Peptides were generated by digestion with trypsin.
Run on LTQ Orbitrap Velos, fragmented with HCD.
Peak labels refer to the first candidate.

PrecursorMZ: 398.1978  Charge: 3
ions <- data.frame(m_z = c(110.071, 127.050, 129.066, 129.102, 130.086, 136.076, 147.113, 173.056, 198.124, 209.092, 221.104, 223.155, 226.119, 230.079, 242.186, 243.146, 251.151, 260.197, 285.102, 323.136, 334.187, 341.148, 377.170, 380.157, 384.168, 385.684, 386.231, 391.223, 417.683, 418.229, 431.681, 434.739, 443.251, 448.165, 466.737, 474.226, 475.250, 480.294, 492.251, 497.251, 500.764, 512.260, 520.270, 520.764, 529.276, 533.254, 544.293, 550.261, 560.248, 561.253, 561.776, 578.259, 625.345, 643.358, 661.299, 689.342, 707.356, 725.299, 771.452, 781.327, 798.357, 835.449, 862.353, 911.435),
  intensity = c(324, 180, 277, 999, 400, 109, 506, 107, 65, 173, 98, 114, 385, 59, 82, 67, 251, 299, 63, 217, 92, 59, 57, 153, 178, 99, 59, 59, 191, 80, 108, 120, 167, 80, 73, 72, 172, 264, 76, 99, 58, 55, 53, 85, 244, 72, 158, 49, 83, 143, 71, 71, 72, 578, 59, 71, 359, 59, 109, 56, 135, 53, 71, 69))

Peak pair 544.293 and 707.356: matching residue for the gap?
A residue mass of 163.063, that of tyrosine (Y), matches the observed gap of 163.063.

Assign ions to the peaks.
110.071 imm(H); 129.066 b2; 129.102 y1-H2O; 130.086 y1-NH3; 136.076 imm(Y); 147.113 y1; 242.186 y2-H2O; 260.197 y2; 386.231 y6-CH4SO++; 418.229 y6++; 443.251 y7-CH4SO++; 448.165 YM(ox)H internal; 466.737 y7-NH3++; 475.250 y7++; 480.294 y4-CH4SO; 544.293 y4; 561.253 YM(ox)HL internal; 643.358 y5-CH4SO; 707.356 y5; 771.452 y6-CH4SO; 835.449 y6

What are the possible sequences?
{"AGDNKYM(ox)HLK": "high"}